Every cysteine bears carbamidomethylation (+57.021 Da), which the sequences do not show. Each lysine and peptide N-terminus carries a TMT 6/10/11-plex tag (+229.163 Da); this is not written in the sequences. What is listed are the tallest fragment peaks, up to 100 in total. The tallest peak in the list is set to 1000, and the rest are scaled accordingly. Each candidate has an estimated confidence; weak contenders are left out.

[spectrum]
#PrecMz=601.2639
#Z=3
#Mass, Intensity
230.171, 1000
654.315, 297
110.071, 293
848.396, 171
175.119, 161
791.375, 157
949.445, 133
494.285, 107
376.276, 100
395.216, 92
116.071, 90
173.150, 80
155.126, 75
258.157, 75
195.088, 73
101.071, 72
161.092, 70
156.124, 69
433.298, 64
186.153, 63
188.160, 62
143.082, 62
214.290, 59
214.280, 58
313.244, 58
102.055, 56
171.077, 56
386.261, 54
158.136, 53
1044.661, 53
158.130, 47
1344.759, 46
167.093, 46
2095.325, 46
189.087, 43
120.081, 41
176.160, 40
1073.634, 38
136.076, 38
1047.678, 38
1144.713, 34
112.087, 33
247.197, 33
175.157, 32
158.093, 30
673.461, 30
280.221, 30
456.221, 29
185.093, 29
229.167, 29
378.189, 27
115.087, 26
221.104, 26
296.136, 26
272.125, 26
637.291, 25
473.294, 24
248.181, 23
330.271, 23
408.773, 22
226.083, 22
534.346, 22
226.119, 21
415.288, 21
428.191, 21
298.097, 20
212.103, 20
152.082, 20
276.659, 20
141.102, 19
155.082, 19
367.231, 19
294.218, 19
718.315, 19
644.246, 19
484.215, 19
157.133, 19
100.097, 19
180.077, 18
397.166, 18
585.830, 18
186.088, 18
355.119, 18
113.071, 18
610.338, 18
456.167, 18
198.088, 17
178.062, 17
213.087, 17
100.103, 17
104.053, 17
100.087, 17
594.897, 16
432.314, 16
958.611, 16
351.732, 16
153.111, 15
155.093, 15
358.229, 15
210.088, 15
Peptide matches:
* GIDCQGGSRM[Oxidation]CCR | highly likely, 90%
PTMs: oxidation on M10 | Precursor mass error: +0.4 ppm | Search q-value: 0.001 | Species: Homo sapiens
Explained peaks: {"imm. Q": 101.07, "imm. M": 104.05, "imm. R-NH3": 112.09, "y1-NH3": 158.09, "y1": 175.12, "tag ion": 230.17, "y10²⁺": 644.25, "b10²⁺": 654.32}

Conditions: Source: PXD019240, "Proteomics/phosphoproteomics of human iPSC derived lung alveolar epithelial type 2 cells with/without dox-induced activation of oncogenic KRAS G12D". In terms of species, the sample is from Homo sapiens. The protease used was trypsin. Measurements were performed with Q Exactive HF-X as the instrument. Fragment peaks have been charge-reduced to 1+ wherever their charge could be determined.